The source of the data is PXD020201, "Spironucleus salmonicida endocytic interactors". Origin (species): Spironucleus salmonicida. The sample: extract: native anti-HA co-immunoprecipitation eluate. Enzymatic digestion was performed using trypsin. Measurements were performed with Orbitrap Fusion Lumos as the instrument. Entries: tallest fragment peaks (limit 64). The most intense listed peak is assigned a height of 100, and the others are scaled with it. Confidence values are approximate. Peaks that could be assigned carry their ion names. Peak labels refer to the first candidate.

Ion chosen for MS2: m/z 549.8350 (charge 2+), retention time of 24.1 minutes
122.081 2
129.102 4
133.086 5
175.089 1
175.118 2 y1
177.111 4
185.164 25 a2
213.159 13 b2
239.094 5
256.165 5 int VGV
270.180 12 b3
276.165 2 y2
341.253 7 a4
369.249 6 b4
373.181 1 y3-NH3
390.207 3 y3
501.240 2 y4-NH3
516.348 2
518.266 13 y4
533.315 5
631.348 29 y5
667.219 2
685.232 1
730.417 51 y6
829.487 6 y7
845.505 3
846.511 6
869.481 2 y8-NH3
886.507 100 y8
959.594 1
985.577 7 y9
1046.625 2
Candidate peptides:
#1 LVGVVLQNTR | 99%
Chemical formula: C48H87N15O14
Precursor mass error: -0.2 ppm
Backbone bonds with an ion: 9 of 9
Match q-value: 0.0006
Order not fixed by the main ion series: none